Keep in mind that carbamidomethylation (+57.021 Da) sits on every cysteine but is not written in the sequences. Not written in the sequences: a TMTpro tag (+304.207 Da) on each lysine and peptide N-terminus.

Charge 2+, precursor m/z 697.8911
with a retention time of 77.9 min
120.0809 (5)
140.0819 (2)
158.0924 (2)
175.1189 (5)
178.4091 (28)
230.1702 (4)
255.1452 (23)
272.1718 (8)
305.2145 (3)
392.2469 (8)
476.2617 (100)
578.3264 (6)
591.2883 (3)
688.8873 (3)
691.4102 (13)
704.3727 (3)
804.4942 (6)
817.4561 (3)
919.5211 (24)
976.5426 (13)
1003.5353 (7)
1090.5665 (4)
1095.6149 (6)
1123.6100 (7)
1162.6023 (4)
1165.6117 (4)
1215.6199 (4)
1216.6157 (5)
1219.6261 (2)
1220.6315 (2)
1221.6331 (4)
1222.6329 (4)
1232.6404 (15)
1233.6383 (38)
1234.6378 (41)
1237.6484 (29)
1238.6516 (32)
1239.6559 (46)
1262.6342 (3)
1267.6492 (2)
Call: SWLLDGFPR
ID confidence: near certain
Modifications: only the fixed ones; Molecular formula: C60[13C]7H100N14[15N]2O16; Monoisotopic mass: 1393.7679 Da; Explained intensity: 48%; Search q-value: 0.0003; Protein: GTP:AMP phosphotransferase AK3, mitochondrial (AK3, Q9UIJ7); Protein's organism: Homo sapiens; Stretches of unproven order: none
Peak annotations: 120.0809 imm. F, 158.0924 y1-NH3, 175.1189 y1, 255.1452 y2-NH3, 272.1718 y2, 305.2145 intact tag, 392.2469 b1, 476.2617 y4, 578.3264 b2, 591.2883 y5, 688.8873 precursor-H2O 2+, 691.4102 b3, 704.3727 y6, 804.4942 b4, 817.4561 y7, 919.5211 b5, 976.5426 b6, 1003.5353 y8, 1095.6149 a7, 1123.6100 b7

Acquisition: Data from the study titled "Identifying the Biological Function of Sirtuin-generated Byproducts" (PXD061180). Sample: Homo sapiens. Protein digestion was performed with trypsin. The instrument was Orbitrap Fusion Lumos, and the fragmentation method was HCD.